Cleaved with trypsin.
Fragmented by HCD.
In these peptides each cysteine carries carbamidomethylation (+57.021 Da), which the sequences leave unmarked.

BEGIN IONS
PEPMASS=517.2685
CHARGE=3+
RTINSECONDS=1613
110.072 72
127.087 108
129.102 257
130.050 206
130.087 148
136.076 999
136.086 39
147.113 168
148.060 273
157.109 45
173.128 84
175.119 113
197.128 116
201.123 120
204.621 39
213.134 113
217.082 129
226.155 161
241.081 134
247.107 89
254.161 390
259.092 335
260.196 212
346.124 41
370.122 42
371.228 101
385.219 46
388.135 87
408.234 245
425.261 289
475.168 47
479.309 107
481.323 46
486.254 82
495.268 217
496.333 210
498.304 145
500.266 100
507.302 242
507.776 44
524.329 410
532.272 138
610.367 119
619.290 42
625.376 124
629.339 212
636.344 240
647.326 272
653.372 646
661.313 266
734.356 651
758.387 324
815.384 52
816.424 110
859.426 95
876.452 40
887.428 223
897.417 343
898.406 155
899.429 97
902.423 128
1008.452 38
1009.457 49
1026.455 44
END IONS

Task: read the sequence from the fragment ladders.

The neutral mass of the precursor (m/z 517.2685, 3+) is 1548.784 Da.

y series, C-terminal residue first, counted from water plus a proton (19.018):
y1 147.113: +128.095 = K
y2 260.196: +113.083 = L/I
y? 647.326: +387.130 = an unread stretch
y? 734.356: +87.030 = S
y? 897.417: +163.061 = Y
y? 1026.455: +129.038 = E
Spacing between the final y ion and MH+: 523.34 = an unread stretch

From the N-terminus, the b series, with one proton (1.007) as its origin:
b? 425.261: +424.254 = an unread stretch
b? 524.329: +99.068 = V
b? 653.372: +129.043 = E

Putting the steps together: {424.254}VEYS{387.130}LK. This is not a full sequence. Read L as L or I.

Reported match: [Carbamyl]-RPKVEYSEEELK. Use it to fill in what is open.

[Carbamyl]-RPK accounts for the 424.254 gap (calc. 424.255).
EEE accounts for the 387.130 gap (calc. 387.128).
The whole peptide comes to 1548.778 Da, against 1548.784 measured.

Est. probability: 0.99
Ions assigned: 147.113 is y1; 260.196 is y2; 647.326 is y5; 734.356 is y6; 897.417 is y7; 1026.455 is y8; 425.261 is b3; 213.134 is b3++; 524.329 is b4; 653.372 is b5; 129.102 is y1-H2O; 130.087 is y1-NH3; 371.228 is y3-H2O; 500.266 is y4-H2O; 1008.452 is y8-H2O; 408.234 is b3-NH3; 204.621 is b3-NH3++; 507.302 is b4-NH3; 636.344 is b5-NH3; 496.333 is a4; 625.376 is a5; 217.082 is int SE; 226.155 is int PK; 241.081 is int EE-H2O; 259.092 is int EE; 346.124 is int SEE; 370.122 is int EEE-H2O; 388.135 is int EEE; 475.168 is int SEEE; 136.076 is immonium Y